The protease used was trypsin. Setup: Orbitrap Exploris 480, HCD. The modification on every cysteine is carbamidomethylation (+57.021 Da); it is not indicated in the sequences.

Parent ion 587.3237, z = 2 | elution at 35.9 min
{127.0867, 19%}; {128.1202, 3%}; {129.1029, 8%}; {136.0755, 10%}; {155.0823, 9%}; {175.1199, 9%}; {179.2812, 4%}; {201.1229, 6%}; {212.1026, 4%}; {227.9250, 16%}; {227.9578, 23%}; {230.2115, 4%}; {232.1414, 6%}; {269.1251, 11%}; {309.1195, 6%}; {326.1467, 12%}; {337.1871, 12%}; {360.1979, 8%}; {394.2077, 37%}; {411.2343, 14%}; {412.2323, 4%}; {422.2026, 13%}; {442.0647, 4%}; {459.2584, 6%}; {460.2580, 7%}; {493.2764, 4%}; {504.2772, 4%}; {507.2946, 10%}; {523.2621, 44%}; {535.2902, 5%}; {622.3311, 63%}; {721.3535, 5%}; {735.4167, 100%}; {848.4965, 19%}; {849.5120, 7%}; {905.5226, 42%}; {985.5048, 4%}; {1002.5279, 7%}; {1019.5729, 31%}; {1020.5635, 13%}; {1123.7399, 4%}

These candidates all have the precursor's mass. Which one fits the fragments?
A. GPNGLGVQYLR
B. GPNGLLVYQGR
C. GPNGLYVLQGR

B; GPNGLLVYQGR.

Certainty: secure
Peaks accounted for: 127.09 = a2+, 136.08 = imm Y, 155.08 = b2+, 175.12 = y1+, 212.10 = int(PN), 232.14 = y2+, 269.13 = b3+, 309.12 = b4-NH3+, 326.15 = b4+, 360.20 = y3+, 422.20 = b5-NH3+, 523.26 = y4+, 535.29 = b6-NH3+, 622.33 = y5+, 735.42 = y6+, 848.50 = y7+, 905.52 = y8+, 1002.53 = y9-NH3+, 1019.57 = y9+